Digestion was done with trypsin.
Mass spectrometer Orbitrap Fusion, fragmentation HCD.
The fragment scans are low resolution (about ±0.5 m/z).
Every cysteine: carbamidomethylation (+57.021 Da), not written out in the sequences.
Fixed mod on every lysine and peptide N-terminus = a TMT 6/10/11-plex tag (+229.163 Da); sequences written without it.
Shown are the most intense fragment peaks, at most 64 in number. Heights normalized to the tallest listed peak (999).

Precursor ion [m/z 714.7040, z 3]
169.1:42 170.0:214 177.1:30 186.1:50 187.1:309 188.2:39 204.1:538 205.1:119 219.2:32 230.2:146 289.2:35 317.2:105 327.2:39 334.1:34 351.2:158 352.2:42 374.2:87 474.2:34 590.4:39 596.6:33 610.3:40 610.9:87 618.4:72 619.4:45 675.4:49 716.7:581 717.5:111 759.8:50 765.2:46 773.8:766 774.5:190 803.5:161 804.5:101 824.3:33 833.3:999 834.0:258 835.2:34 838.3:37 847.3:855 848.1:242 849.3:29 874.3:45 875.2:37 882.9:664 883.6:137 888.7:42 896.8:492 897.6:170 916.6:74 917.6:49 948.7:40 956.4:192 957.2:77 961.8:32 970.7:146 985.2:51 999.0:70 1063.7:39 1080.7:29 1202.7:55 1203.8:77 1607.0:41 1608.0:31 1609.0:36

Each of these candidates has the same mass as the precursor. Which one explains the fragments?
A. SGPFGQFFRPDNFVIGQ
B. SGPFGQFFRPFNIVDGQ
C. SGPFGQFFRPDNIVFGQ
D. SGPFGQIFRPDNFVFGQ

Final answer: D, SGPFGQIFRPDNFVFGQ.

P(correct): 0.99
Assigned peaks: 204.1 (y2+); 351.2 (y3+); 317.2 (b1+); 374.2 (b2+); 618.4 (b4+); 675.4 (b5+); 803.5 (b6+); 916.6 (b7+); 1063.7 (b8+); 610.3 (b9++); 716.7 (b11++); 773.8 (b12++); 847.3 (b13++); 896.8 (b14++); 186.1 (y2-H2O+); 334.1 (y3-NH3+); 1202.7 (b9-NH3+); 289.2 (a1+); 352.2 (y3+ M+1); 804.5 (b6+ M+1); 917.6 (b7+ M+1)